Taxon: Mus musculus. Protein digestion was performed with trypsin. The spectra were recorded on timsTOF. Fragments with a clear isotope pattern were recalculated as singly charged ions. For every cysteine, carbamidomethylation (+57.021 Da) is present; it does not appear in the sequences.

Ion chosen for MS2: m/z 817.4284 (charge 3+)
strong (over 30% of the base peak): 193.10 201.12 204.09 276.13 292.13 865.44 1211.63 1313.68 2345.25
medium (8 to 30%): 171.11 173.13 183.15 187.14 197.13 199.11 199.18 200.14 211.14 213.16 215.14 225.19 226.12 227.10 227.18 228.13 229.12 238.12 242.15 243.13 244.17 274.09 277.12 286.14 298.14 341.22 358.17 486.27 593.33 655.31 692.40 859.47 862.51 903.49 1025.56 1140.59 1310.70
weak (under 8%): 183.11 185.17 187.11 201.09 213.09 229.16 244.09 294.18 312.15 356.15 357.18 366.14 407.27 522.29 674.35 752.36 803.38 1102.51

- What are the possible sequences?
  NKDPEAPIFQVADYGIVADLFK (confidence 0.99)

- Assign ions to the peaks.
  - b2-NH3, 226.12
- internal-VAD, 286.14
- y2, 294.18
- internal-PEA, 298.14
- internal-GIVA, 341.22
- b3, 358.17
- y3, 407.27
- internal-PIFQ, 486.27
- y4, 522.29
- y5, 593.33
- b6, 655.31
- y6, 692.40
- b7, 752.36
- y8, 862.51
- b8, 865.44
- y9, 1025.56
- b10, 1140.59
- y11, 1211.63
- b12, 1310.70

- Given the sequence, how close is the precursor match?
  Calc. m/z 817.4249, error +4.3 ppm.